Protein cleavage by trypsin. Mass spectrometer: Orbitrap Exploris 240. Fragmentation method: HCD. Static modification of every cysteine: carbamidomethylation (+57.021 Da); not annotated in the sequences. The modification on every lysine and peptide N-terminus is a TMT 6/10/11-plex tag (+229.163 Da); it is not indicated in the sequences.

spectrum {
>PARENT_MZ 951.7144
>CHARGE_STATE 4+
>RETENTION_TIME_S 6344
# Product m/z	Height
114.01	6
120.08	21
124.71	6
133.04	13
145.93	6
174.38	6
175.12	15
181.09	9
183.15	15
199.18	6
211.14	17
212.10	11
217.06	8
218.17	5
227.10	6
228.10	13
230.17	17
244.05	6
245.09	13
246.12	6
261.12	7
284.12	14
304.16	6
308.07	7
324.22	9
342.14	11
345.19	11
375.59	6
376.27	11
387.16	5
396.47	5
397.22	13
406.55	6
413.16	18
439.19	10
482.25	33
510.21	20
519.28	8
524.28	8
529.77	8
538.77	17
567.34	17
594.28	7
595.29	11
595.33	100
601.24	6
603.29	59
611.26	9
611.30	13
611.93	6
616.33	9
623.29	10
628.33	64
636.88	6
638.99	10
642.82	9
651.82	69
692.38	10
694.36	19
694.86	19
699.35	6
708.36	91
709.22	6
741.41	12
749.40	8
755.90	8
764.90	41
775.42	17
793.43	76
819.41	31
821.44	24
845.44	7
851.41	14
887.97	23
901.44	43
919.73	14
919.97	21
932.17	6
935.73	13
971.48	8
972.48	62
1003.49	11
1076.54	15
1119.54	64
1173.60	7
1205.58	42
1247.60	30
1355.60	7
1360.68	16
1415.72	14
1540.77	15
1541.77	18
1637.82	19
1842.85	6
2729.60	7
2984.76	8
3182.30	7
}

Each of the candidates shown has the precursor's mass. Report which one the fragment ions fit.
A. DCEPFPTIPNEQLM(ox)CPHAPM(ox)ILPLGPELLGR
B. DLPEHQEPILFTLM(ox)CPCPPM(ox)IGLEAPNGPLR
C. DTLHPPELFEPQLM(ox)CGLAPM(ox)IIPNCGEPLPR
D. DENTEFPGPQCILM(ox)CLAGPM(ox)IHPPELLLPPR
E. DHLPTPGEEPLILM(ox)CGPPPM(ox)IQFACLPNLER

E = DHLPTPGEEPLILM(ox)CGPPPM(ox)IQFACLPNLER. b and y ions matched to peaks: 3 for A, 6 for B, 4 for C, 2 for D and 24 for E.

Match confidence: 99%
Assigned peaks:
m/z 595.33: b3
m/z 708.36: b11^2
m/z 793.43: b5
m/z 651.82: b10^2
m/z 628.33: y5
m/z 1119.54: y9
m/z 972.48: y8
m/z 603.29: b9^2
m/z 901.44: y7
m/z 1205.58: b9
m/z 764.90: b12^2
m/z 482.25: b2
m/z 819.41: y14-CH4SO^2
m/z 1247.60: y10
m/z 821.44: b13^2
m/z 120.08: immonium F
m/z 510.21: internal PGEEP
m/z 1637.82: y14-CH4SO
m/z 1541.77: y13-CH4SO iso1
m/z 413.16: internal PGEE
m/z 230.17: whole tag
m/z 538.77: b8^2
m/z 775.42: b5-H2O
m/z 211.14: internal LP
m/z 567.34: a3
m/z 1360.68: y11
m/z 1540.77: y13-CH4SO
m/z 1076.54: b8
m/z 175.12: y1
m/z 183.15: internal LP-CO
m/z 851.41: y14^2
m/z 284.12: internal PGE
m/z 1415.72: b11
m/z 397.22: b5^2
m/z 133.04: immonium C(cam)
m/z 611.30: y5-NH3
m/z 245.09: internal PM(ox)
m/z 741.41: y6
m/z 1003.49: b16^2
m/z 212.10: internal PN
m/z 345.19: b1
m/z 342.14: internal PPM(ox)
m/z 692.38: b4
m/z 439.19: internal PPPM(ox)
m/z 623.29: internal PGEEPL
m/z 611.26: internal PTPGEE
m/z 324.22: internal PLI
m/z 642.82: b10-H2O^2
m/z 755.90: b12-H2O^2
m/z 529.77: b8-H2O^2
m/z 308.07: internal M(ox)C
m/z 261.12: internal LM(ox)
m/z 699.35: b11-H2O^2
m/z 304.16: y2
m/z 227.10: internal EP